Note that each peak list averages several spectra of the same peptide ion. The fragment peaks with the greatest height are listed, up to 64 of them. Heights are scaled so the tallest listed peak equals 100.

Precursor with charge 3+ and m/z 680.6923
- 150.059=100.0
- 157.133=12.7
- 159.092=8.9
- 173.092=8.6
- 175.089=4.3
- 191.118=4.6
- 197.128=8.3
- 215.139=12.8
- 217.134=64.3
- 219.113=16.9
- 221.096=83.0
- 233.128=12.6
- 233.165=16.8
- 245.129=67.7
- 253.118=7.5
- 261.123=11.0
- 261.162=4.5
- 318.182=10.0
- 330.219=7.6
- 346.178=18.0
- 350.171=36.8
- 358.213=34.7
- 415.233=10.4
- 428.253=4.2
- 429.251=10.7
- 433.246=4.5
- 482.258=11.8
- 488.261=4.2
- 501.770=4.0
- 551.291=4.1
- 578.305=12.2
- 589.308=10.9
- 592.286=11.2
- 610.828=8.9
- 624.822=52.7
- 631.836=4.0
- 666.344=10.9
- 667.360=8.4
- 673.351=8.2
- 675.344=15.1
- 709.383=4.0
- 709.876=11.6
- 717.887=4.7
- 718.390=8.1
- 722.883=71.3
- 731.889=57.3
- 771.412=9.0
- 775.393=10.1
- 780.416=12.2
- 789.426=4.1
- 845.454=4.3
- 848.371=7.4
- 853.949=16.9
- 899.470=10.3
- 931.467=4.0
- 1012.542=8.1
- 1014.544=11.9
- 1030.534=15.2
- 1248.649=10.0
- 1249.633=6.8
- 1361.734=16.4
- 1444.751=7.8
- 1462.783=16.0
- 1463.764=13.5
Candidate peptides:
1. DPNHKPELVFALTPFLAM (near certain)
PTMs: none; Elemental formula: C96H146N22O25S; Calculated monoisotopic mass: 2039.0550 Da; Explained intensity: 74%; Cleavages seen: 11 of 17; Species: Escherichia coli; Residues whose order the peaks leave open: D1-K5, P6-L8
Fragment ions:
m/z 150.06: y1
m/z 221.10: y2
m/z 578.31: y5
m/z 592.29: b5
m/z 931.47: b8
m/z 1030.53: b9
m/z 589.31: b10^2+
m/z 1248.65: b11
m/z 624.82: b11^2+
m/z 1361.73: b12
m/z 1462.78: b13
m/z 731.89: b13^2+
m/z 780.42: b14^2+
m/z 853.95: b15^2+
m/z 845.45: y8-18
m/z 1444.75: b13-18
m/z 722.88: b13-18^2+
m/z 771.41: b14-18^2+
m/z 191.12: int(FA-28)
m/z 197.13: int(LT-18)
m/z 215.14: int(LT)
m/z 217.13: int(PF-28)
m/z 219.11: int(FA)
m/z 233.17: int(FL-28)
m/z 245.13: int(PF)
m/z 261.16: int(FL)
m/z 318.18: int(VFA)
m/z 346.18: int(TPF)
m/z 358.21: int(PFL)
m/z 429.25: int(PFLA)
m/z 433.25: int(FALT)
m/z 1249.63: b11 isotope
m/z 1463.76: b13 isotope

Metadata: Source organism: Escherichia coli. How were the ions fragmented? By HCD.